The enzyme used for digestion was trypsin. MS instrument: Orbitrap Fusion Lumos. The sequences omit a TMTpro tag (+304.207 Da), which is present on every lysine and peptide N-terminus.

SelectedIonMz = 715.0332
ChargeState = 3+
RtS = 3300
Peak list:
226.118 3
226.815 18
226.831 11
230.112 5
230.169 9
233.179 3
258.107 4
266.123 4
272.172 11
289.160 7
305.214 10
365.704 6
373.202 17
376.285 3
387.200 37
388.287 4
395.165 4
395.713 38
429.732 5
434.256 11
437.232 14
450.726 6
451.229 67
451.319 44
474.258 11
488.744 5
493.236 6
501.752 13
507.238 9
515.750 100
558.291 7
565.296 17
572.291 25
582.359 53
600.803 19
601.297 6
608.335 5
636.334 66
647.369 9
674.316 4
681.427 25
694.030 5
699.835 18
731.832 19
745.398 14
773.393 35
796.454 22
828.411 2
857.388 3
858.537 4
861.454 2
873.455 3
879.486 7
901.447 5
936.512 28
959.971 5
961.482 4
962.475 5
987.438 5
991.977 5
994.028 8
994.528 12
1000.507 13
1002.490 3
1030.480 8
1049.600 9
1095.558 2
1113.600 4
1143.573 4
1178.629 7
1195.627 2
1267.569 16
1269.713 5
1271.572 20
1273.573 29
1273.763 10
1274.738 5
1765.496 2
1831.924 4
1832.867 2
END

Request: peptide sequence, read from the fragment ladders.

The neutral mass calculated from the precursor m/z 715.0332 and charge 3+ is 2142.078 Da.

y ions read from the C-terminal end; the starting point is water plus a proton (19.018):
y1 451.319: +432.301 = K(+304.21)
y2 582.359: +131.040 = M
y3 681.427: +99.068 = V
y4 796.454: +115.027 = D
y6 1000.507: +204.053 = a gap that could be C + T, or G + M(+15.99)
y7 1113.600: +113.093 = L/I
Remainder from the last y ion to MH+: 1029.49 = unidentified residues

b ions read from the N-terminal end; the starting point is a proton (1.007):
b1 434.256: +433.249 = E with the terminal +304.21
b2 565.296: +131.040 = M
b3 636.334: +71.038 = A
b4 773.393: +137.059 = H
b5 901.447: +128.054 = Q
b7 1143.573: +242.126 = a gap that could be E + L/I

b 901.447 plus y 1113.600 differs from the neutral mass plus two protons by 129.05 = E

These singly charged ions give only part of the sequence: EMAHQEL[gap 204.053]DVMK. Leu and Ile weigh the same, so both are written L.

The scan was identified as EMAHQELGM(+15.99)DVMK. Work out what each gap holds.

204.053 = GM(+15.99) (calculated 204.057)
Whole peptide: calculated 2142.077 Da, measured 2142.078.

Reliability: 99%
Peak annotations: 451.319 is y1, 582.359 is y2, 681.427 is y3, 796.454 is y4, 1000.507 is y6, 1113.600 is y7, 434.256 is b1, 565.296 is b2, 636.334 is b3, 773.393 is b4, 387.200 is b4++, 901.447 is b5, 451.229 is b5++, 515.750 is b6++, 1143.573 is b7, 572.291 is b7++, 600.803 is b8++, 674.316 is b9++, 731.832 is b10++, 879.486 is y5-CH4SO, 936.512 is y6-CH4SO, 1049.600 is y7-CH4SO, 507.238 is b6-NH3++, 608.335 is a3, 745.398 is a4, 873.455 is a5, 230.112 is internal QE-CO, 258.107 is internal QE, 266.123 is internal HQ, 395.165 is internal HQE, 305.214 is cleaved tag